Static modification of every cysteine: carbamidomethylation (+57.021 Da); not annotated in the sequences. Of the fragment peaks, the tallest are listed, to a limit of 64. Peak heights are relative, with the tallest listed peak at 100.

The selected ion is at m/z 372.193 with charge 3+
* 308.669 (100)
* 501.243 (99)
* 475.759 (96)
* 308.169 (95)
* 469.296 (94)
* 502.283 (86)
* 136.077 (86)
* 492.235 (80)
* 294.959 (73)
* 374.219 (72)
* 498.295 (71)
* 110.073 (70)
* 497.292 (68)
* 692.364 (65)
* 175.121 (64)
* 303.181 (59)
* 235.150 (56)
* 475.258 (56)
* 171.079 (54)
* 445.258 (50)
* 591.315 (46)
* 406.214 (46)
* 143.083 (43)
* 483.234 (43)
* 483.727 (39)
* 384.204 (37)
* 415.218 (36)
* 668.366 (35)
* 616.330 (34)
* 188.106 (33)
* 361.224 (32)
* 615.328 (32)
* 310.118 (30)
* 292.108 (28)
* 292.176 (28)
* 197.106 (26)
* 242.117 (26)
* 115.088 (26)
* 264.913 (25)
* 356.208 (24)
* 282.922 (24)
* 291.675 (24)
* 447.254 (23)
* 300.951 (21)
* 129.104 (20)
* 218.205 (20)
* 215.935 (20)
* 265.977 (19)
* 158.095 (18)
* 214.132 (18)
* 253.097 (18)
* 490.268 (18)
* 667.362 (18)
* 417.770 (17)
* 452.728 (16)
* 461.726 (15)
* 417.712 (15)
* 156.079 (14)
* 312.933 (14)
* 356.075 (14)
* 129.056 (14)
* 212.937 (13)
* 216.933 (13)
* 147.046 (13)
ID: LGDHTTESVR
How sure: 99%
Calculated mass: 1113.5415 Da | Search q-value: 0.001 | Protein match: Beta-lactamase (bla, A0AAW9K0Q3) | Location: 164-173 | Taxon: Carnobacterium maltaromaticum | Measured neutral mass: 1113.557 Da | Order not shown by the fragments: G2-D3, S8-V9
Marked peaks: 501.243 y9++ | 492.235 y9-H2O++ | 110.073 imm(H) | 692.364 y6 | 175.121 y1 | 591.315 y5 | 406.214 y7-H2O++ | 415.218 y7++ | 361.224 y3 | 310.118 internal GDH | 158.095 y1-NH3 | 490.268 y4 | 461.726 b9-H2O++

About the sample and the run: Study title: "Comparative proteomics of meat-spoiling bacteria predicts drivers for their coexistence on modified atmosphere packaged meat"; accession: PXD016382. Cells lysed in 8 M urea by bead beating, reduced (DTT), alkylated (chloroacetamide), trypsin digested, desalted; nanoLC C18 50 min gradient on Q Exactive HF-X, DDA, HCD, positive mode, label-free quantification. The sample: material: bacterial cells; medium: meat simulation medium; time: exponential growth phase. Cleavage enzyme: trypsin. Fragmentation by HCD; spectra measured on Q Exactive HF-X.